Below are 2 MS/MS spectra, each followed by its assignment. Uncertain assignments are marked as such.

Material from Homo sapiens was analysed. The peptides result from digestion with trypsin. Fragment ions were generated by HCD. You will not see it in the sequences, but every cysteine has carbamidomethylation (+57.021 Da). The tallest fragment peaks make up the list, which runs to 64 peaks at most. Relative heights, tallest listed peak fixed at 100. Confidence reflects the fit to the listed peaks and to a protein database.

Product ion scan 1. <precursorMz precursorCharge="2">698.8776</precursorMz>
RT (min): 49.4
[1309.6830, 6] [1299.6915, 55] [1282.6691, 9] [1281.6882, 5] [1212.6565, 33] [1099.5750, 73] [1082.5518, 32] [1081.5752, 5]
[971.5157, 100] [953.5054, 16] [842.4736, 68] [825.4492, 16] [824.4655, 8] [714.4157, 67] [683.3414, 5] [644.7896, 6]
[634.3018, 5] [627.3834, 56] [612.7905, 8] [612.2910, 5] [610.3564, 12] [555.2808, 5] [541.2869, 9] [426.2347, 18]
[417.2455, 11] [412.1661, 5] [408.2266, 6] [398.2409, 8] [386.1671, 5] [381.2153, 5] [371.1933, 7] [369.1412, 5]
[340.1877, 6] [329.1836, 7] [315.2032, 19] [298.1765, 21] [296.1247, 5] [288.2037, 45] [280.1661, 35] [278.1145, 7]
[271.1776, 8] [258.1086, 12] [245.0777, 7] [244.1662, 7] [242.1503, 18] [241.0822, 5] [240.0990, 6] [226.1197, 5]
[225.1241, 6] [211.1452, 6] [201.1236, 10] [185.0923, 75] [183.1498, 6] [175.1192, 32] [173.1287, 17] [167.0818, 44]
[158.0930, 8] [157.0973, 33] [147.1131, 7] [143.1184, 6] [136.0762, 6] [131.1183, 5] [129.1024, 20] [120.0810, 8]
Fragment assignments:
* 157.0973 = a2
* 158.0930 = y1-NH3
* 167.0818 = b2-H2O
* 173.1287 = internal SL-CO
* 175.1192 = y1
* 183.1498 = internal PL-CO
* 185.0923 = b2
* 201.1236 = internal SL
* 211.1452 = internal PL
* 240.0990 = internal QE-H2O
* 242.1503 = internal LQ
* 258.1086 = internal QE
* 271.1776 = y2-NH3
* 280.1661 = b3-H2O
* 288.2037 = y2
* 298.1765 = b3
* 329.1836 = internal SLQ
* 340.1877 = internal PLE
* 371.1933 = internal LQE
* 386.1671 = internal QEQ
* 398.2409 = a4
* 408.2266 = b4-H2O
* 417.2455 = y3
* 426.2347 = b4
* 541.2869 = y9-H2O++
* 555.2808 = b5
* 610.3564 = y5-NH3
* 627.3834 = y5
* 683.3414 = b6
* 714.4157 = y6
* 824.4655 = y7-H2O
* 825.4492 = y7-NH3
* 842.4736 = y7
* 953.5054 = y8-H2O
* 971.5157 = y8
* 1082.5518 = y9-NH3
* 1099.5750 = y9
* 1212.6565 = y10
* 1281.6882 = y11-H2O
* 1282.6691 = y11-NH3
* 1299.6915 = y11
Shortlist:
1. PSLQEQSPLELR, 99%
Calculated mass: 1395.7358 Da
Precursor error: +3.5 ppm
Bonds covered: 10 of 11
Taxon: Homo sapiens
Residues whose order the peaks leave open: P8-L9

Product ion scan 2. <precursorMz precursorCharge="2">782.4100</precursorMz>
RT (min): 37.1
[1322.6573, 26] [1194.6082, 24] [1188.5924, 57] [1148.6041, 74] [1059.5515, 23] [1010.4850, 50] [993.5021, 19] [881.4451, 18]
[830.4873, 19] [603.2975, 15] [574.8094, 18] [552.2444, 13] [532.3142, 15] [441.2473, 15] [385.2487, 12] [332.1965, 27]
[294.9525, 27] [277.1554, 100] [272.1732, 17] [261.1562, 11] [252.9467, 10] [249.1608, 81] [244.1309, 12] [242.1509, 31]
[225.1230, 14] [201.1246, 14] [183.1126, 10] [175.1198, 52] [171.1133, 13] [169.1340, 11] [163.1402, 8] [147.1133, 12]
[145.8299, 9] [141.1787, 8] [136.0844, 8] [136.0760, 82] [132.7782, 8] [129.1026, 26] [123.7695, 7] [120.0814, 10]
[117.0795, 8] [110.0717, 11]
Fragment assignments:
* 129.1026 = y1-H2O
* 136.0760 = immonium Y
* 147.1133 = y1
* 183.1126 = internal IS-H2O
* 201.1246 = internal IS
* 244.1309 = y2-NH3
* 249.1608 = a2
* 261.1562 = y2
* 277.1554 = b2
* 332.1965 = y3
* 385.2487 = internal ISIA
* 532.3142 = y5
* 830.4873 = y8
* 1059.5515 = y10
* 1188.5924 = y11
Shortlist:
1. YLVENN[Deamidated]ANISIANK, 60%
2. YLVEN[Deamidated]NANISIANK, 40%
Taxon: Homo sapiens